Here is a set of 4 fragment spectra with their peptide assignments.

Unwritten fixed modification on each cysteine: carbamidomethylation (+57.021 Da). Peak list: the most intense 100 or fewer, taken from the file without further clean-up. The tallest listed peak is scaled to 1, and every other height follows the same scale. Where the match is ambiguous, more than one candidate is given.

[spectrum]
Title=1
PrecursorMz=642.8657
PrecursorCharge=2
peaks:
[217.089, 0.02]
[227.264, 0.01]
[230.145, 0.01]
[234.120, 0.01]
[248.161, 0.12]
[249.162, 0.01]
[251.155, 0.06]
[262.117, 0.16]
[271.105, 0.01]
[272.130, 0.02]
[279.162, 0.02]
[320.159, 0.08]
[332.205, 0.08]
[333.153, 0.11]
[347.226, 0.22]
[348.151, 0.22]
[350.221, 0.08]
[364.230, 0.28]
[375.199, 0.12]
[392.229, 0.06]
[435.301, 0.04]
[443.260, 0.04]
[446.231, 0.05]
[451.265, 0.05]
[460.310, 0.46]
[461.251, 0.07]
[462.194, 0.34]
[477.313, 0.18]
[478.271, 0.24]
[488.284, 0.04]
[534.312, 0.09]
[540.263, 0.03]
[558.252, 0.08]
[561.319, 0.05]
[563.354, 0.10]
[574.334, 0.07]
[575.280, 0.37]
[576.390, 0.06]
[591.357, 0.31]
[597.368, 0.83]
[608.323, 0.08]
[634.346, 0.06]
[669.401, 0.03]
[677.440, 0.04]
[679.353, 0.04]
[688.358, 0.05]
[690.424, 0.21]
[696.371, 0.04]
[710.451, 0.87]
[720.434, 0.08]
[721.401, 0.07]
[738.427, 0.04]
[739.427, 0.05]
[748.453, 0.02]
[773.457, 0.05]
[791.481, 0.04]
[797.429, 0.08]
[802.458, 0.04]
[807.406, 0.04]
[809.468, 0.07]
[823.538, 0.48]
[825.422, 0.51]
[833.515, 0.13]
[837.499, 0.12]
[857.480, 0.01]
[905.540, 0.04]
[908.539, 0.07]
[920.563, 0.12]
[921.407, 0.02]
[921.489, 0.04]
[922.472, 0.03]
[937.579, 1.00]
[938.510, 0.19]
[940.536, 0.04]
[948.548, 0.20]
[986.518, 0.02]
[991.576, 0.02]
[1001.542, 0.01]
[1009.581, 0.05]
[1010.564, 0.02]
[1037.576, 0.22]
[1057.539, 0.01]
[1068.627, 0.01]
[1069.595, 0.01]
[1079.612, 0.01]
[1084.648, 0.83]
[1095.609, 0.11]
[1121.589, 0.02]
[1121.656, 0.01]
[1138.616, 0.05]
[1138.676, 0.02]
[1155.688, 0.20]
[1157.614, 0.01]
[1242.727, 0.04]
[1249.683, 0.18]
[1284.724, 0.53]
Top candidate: [+42.0106]-SAFNLLHLVTK
Chance of being right: 0.99
Annotated peaks:
- y8, 937.579
- y6, 710.451
- y5, 597.368
- y9, 1084.648
- precursor, 1284.724
- b7, 825.422
- y7, 823.538
- y4, 460.310
- b5, 575.280
- b4, 462.194
- int(NLLH), 478.271
- b9, 1037.576
- y3, 347.226
- b3, 348.151
- y10, 1155.688
- b8, 938.510
- int(LLHL), 477.313
- int(FN), 262.117
- int(FNL), 375.199
- y2, 248.161
- y8-NH3, 920.563
- int(AFN), 333.153
- y9-NH3++, 534.312
- a3, 320.159
- a7, 797.429
- b5-NH3, 558.252
- b8-NH3++, 461.251
- precursor-NH3++, 634.346
- a9, 1009.581
- b6, 688.358
- b10, 1138.616
- int(HLVT), 451.265
- int(FNLL), 488.284
- b7-H2O, 807.406
- b8-NH3, 921.489
- b10-NH3, 1121.589
- y10-NH3, 1138.676
- y2-H2O, 230.145
- y2 isotope, 249.162

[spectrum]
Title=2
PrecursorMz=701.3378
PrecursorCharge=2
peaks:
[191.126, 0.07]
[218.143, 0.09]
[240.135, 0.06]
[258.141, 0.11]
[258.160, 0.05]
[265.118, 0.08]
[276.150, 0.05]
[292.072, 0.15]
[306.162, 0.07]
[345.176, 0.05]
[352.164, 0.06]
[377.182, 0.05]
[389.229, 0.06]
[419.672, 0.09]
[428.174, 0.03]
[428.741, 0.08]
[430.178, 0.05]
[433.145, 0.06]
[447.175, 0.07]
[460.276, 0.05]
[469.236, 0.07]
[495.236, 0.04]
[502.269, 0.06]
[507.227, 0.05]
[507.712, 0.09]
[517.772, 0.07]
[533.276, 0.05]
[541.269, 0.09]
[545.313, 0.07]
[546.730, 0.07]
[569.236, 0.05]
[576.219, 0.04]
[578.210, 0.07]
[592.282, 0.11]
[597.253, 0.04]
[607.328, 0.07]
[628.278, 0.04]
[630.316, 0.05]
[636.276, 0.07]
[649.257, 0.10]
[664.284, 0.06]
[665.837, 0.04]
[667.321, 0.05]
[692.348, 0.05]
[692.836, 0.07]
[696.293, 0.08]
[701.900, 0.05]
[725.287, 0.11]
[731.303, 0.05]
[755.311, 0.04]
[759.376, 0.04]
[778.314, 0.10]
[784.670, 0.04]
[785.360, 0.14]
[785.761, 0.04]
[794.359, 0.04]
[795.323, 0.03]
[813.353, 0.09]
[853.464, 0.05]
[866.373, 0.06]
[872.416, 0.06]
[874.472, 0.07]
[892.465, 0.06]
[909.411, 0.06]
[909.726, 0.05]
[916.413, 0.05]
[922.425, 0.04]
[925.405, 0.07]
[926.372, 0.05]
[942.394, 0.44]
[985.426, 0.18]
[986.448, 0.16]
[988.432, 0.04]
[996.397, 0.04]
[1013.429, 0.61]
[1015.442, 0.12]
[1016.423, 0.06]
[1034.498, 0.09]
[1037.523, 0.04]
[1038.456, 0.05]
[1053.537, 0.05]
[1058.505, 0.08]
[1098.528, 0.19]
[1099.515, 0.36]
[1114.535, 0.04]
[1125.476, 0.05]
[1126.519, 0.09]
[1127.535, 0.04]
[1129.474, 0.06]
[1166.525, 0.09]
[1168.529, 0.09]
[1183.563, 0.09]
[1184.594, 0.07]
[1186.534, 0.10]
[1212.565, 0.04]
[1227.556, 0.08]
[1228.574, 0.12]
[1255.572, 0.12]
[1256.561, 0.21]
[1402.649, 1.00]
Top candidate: AFMCRFEALEK
Chance of being right: 0.98
Annotated peaks:
- b8, 1013.429
- b7, 942.394
- a9, 1098.528
- a6, 785.360
- b10, 1255.572
- y2-H2O, 258.141
- y9++, 592.282
- b5-NH3, 649.257
- b6, 813.353
- y9, 1183.563
- y8-H2O, 1034.498
- y9-NH3, 1166.525
- b9, 1126.519
- a10, 1227.556
- precursor-NH3++, 692.836
- y7-H2O, 874.472
- y2, 276.150
- y4, 460.276
- b8++, 507.227
- b10++, 628.278
- b8-NH3, 996.397

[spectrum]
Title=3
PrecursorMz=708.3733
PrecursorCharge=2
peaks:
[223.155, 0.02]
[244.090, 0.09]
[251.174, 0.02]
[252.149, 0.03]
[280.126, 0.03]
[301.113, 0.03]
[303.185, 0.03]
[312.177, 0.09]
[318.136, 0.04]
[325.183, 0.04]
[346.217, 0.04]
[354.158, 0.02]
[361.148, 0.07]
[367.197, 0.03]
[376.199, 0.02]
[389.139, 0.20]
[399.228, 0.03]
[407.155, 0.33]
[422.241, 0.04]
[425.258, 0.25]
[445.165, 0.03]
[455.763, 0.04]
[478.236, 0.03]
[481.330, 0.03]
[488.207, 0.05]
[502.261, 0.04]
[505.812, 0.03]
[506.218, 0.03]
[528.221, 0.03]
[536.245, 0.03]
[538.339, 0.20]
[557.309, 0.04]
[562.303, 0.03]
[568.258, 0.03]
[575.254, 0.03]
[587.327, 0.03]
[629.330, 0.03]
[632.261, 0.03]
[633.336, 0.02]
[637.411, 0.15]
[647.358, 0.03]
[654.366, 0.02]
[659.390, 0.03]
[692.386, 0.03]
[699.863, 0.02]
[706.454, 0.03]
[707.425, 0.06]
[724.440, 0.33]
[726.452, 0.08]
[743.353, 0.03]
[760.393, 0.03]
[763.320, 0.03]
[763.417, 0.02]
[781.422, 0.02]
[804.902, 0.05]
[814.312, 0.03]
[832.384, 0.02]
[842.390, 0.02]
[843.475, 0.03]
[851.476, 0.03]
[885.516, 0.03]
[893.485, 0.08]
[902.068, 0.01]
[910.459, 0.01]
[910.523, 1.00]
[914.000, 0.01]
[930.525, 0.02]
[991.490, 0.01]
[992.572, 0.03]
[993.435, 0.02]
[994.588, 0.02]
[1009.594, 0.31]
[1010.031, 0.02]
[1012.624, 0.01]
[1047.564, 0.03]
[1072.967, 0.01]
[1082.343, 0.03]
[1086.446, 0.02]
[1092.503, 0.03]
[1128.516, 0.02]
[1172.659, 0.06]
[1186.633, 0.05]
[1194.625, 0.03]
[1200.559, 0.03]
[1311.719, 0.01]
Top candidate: ENYVWSVLLHR
Chance of being right: 0.99
Annotated peaks:
- y7, 910.523
- y6, 724.440
- b3, 407.155
- y8, 1009.594
- y3, 425.258
- y4, 538.339
- b3-H2O, 389.139
- y5, 637.411
- b2, 244.090
- y2, 312.177
- y7-NH3, 893.485
- y9, 1172.659
- b4-H2O, 488.207
- y7++, 455.763
- int(YVWS), 536.245
- b4, 506.218
- y8-NH3, 992.572
- precursor-NH3++, 699.863
- b8, 991.490

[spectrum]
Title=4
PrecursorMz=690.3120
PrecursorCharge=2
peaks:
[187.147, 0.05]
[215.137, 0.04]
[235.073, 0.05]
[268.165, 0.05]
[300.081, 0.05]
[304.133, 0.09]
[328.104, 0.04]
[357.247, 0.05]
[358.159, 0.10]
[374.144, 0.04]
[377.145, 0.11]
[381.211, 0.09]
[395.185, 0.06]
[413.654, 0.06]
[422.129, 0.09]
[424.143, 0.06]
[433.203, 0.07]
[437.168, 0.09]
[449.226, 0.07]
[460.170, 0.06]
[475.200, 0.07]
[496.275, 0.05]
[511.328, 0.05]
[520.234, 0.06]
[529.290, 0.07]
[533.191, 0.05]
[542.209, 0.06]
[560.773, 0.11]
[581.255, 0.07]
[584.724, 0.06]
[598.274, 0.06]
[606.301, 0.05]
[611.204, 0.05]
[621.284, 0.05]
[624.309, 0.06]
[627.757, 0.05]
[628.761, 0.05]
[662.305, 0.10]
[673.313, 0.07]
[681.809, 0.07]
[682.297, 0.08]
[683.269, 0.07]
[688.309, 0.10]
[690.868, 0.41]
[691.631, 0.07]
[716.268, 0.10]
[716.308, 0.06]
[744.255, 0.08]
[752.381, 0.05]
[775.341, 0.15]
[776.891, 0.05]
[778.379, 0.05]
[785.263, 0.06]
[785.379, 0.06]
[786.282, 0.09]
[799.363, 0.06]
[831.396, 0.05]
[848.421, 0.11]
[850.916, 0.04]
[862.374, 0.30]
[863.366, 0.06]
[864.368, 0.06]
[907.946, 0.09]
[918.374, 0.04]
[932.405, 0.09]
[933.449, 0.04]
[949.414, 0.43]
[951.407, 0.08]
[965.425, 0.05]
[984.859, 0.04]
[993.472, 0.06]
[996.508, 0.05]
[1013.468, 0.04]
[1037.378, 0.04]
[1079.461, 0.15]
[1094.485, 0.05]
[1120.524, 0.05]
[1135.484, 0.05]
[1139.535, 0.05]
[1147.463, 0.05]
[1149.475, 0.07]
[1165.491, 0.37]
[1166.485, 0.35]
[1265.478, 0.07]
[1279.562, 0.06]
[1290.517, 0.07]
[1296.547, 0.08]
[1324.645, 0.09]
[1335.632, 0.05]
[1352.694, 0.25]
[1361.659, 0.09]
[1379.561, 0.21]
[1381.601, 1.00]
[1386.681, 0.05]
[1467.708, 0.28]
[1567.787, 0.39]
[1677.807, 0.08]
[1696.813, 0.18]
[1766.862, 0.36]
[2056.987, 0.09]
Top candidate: TLSESSSCFFSK
Chance of being right: 0.99
Annotated peaks:
- y8, 949.414
- y10, 1165.491
- y10 isotope, 1166.485
- y7, 862.374
- y6, 775.341
- y5, 688.309
- y3, 381.211
- y8++, 475.200
- precursor-NH3++, 681.809
- y10-H2O, 1147.463
- a2, 187.147
- b2, 215.137

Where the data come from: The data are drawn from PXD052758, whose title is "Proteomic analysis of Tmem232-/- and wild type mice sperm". Species of origin: Mus musculus. The study asks how loss of the transmembrane protein TMEM232 causes immotile, malformed sperm and male infertility in mice. Sperm from caudal epididymides of three Tmem232 knockout and three wild-type adult mice were compared by TMT-labelled quantitative proteomics. Enzymatic digestion was performed using trypsin. Mass spectrometer: timsTOF Pro. Charge deconvolution was applied to those fragments whose charge was readable.